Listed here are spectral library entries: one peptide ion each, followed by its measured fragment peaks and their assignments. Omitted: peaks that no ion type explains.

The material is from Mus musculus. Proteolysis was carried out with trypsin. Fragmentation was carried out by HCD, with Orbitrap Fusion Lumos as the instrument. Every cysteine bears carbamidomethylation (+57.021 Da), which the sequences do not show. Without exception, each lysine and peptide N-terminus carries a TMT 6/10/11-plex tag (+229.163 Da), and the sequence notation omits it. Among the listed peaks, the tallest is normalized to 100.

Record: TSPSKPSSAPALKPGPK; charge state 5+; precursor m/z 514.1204
141.102	10	int(AP-CO)
169.097	15	int(AP)
230.170	89	whole tag
237.168	11	y2²⁺
314.205	16	y4²⁺
331.218	7	b1
376.276	14	y1
418.250	16	b2
471.296	8	b5-H2O²⁺
471.350	10	int(LK)
473.329	39	y2
480.301	100	b5²⁺
492.835	21	y5²⁺
530.351	27	y3
542.387	14	int(ALK)
549.377	14	y6²⁺
572.343	13	b7²⁺
584.895	14	y7²⁺
606.854	22	b8-H2O²⁺
615.859	41	b8²⁺
627.403	94	y4
633.422	50	y8²⁺
639.440	22	int(PALK)
647.398	13	b13³⁺
651.378	38	b9²⁺
Conf.: 99%

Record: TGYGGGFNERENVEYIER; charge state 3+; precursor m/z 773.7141
120.081	37	Imm-F
136.076	24	Imm-Y
175.119	65	y1
230.170	100	whole tag
304.162	10	y2
551.303	13	b3
580.311	18	y4
604.310	10	y9²⁺
665.346	10	b5
709.354	13	y5
722.368	25	b6
805.893	12	b13²⁺
869.438	13	b7
870.413	16	b14²⁺
922.465	9	y7
Conf.: 99%

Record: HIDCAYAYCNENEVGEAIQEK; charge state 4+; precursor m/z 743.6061
110.071	30	Imm-H
136.076	61	Imm-Y
230.170	85	whole tag
244.093	19	int(NE)
298.174	18	b3²⁺
367.230	32	b1
376.276	93	y1
378.189	28	b4²⁺
413.708	45	b5²⁺
495.240	36	b6²⁺
505.319	67	y2
530.759	34	b7²⁺
595.341	36	b3
633.378	100	y3
746.462	29	y4
755.372	18	b4
817.500	20	y5
826.409	57	b5
935.392	21	b13²⁺
961.478	18	a6
989.471	59	b6
1003.565	28	y7
1060.510	77	b7
1223.574	40	b8
Conf.: 98%

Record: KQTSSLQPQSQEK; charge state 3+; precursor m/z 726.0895
226.119	12	int(QP)
230.170	100	whole tag
376.276	28	y1
408.771	7	b3²⁺
452.287	14	b4²⁺
486.799	8	b5-H2O²⁺
495.804	38	b5²⁺
505.319	20	y2
543.341	8	b6-H2O²⁺
552.346	19	b6²⁺
587.428	12	b1
616.376	25	b7²⁺
633.378	8	y3
715.490	6	b2
720.411	42	y4
831.442	10	y5-NH3
848.470	9	y5
945.523	45	y6
962.605	10	a5
990.601	18	b5
1056.558	7	y7-NH3
1075.692	9	a6
1103.686	12	b6
1231.743	16	b7
Conf.: 99%

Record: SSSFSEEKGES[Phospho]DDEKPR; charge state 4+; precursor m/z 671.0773
175.119	12	y1
230.170	52	whole tag
255.145	6	y2-NH3
272.172	6	y2
315.219	8	y3²⁺
317.203	4	b1
379.740	25	y4²⁺
404.234	4	b2
437.253	19	y5²⁺
491.266	5	b3
638.338	10	b4
646.584	71	prec-H3PO4⁴⁺
646.835	100	prec-H3PO4⁴⁺ M+1
758.470	4	y4
854.409	5	b6
855.914	12	b12-H3PO4²⁺
913.429	9	b13-H3PO4²⁺
977.951	5	b14-H3PO4²⁺
983.450	5	b7
Conf.: 98%